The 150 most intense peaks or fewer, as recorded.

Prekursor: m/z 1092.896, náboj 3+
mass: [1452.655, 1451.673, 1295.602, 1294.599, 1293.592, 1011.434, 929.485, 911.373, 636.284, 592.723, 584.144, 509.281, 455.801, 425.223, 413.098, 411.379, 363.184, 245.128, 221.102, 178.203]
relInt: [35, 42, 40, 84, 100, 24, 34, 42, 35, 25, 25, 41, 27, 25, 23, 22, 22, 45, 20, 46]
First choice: TSIANALAGELQVPFISISAPSVVSGMSGESEK - 0.60; or none of these - 0.40
Neutral mass: 3275.666 Da
Peak identities: 1293.592 is y13, 1294.599 is y13 M+1, 911.373 is y9, 1451.673 is y15, 1295.602 is y13 M+2, 636.284 is y6, 363.184 is y3

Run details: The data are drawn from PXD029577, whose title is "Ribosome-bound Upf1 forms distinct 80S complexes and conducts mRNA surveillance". Sample species: Saccharomyces cerevisiae. RNase I-digested lysates; anti-FLAG immunopurification of ribosomes; sucrose cushion pelleting; short SDS-PAGE, in-gel trypsin digestion; nanoLC C18 reversed-phase, 60 min gradient; data-dependent HCD MS/MS on Orbitrap Fusion Lumos or Q Exactive. Recorded for this sample: method: Orbitrap Fusion Lumos, C-terminal FLAG tag dataset. Proteolysis was carried out with trypsin.